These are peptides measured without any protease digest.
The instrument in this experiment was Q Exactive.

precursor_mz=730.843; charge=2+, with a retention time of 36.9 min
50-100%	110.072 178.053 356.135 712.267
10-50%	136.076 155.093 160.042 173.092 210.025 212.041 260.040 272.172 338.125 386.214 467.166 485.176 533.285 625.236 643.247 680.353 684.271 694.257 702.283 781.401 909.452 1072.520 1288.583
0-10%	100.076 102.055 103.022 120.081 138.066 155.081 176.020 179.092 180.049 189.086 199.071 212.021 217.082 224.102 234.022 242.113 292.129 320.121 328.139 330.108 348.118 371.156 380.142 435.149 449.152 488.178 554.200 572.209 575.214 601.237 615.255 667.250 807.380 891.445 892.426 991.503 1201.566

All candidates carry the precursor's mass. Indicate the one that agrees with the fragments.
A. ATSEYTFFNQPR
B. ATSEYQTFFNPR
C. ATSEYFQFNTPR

B, peptide ATSEYQTFFNPR. Match counts for b and y ions: 6 for A, 10 for B and 6 for C.

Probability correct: 0.99
Fragment matches: imm(E) 102.055; imm(F) 120.081; imm(Y) 136.076; b(2)-H2O 155.081; b(2) 173.092; b(3)-H2O 242.113; y(2) 272.172; b(4)-H2O 371.156; internal-SEY 380.142; y(3) 386.214; y(4) 533.285; y(5) 680.353; y(6) 781.401; y(7)-H2O 891.445; y(7)-NH3 892.426; y(7) 909.452; y(8) 1072.520; y(9) 1201.566; y(10) 1288.583